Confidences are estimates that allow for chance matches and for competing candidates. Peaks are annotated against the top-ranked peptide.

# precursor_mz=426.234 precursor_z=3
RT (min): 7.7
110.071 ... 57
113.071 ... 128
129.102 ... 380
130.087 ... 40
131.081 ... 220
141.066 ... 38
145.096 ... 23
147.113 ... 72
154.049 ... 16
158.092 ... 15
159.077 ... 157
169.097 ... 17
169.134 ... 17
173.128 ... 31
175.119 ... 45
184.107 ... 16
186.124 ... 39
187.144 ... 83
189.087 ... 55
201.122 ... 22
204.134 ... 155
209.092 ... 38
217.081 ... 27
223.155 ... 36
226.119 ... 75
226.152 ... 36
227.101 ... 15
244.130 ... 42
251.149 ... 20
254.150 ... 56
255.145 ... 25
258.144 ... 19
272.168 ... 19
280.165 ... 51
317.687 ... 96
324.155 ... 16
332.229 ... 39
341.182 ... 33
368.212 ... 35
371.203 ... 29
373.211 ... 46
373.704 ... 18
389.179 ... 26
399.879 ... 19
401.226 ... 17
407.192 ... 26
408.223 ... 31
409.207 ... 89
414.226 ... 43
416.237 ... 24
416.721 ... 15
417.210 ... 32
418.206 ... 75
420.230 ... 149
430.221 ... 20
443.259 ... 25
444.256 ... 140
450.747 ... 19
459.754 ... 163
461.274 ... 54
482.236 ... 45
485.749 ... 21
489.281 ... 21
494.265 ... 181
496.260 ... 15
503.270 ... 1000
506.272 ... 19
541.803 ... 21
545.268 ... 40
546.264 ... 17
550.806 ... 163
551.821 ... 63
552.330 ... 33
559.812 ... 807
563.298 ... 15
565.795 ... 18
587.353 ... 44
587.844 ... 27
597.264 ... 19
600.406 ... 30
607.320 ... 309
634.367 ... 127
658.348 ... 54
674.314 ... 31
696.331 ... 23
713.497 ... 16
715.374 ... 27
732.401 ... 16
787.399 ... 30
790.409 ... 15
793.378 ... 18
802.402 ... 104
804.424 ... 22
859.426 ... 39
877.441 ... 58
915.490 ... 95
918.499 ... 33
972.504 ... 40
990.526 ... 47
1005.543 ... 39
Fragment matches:
- y1, 147.11
- y2, 204.13
- y3, 332.23
- y4, 461.27
- y6, 732.40
- y7++, 416.24
- y8, 918.50
- y8++, 459.75
- y9++, 503.27
- y10++, 559.81
- b2, 159.08
- b11++, 565.80
- y1-H2O, 129.10
- y1-NH3, 130.09
- y2-H2O, 186.12
- y4-H2O, 443.26
- y6-NH3, 715.37
- y8-H2O++, 450.75
- y9-H2O++, 494.27
- y10-H2O++, 550.81
- b2-H2O, 141.07
- b3-H2O, 254.15
- b4-H2O, 341.18
- a2, 131.08
- precursor-H2O+++, 420.23
- LS-CO internal, 173.13
- LS internal, 201.12
- EK internal, 258.14
Best hit: GTLSSVRDEKGK
Estimated confidence: 99%
Theoretical neutral mass: 1275.6783 Da
Bonds covered: 9 of 11
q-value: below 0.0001
Organism: Akkermansia muciniphila
Residues whose order the peaks leave open: G1-T2, R7-D8
Likely interfering peptide: RVDYSGR/2 at m/z 426.72, with y1 175.12, b3 371.20, y4 482.24, y5 597.26, y6 696.33

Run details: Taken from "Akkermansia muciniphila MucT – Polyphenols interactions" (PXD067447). Source organism: Akkermansia muciniphila ATCC BAA-835. Conditions of this sample: strain: MucT (ATCC BAA-835); material: cells; medium: basal medium; treatment: vehicle control; time: 21 h. Enzymatic digestion was performed using trypsin. Peptides were fragmented with HCD and the spectra were recorded on Orbitrap Exploris 480.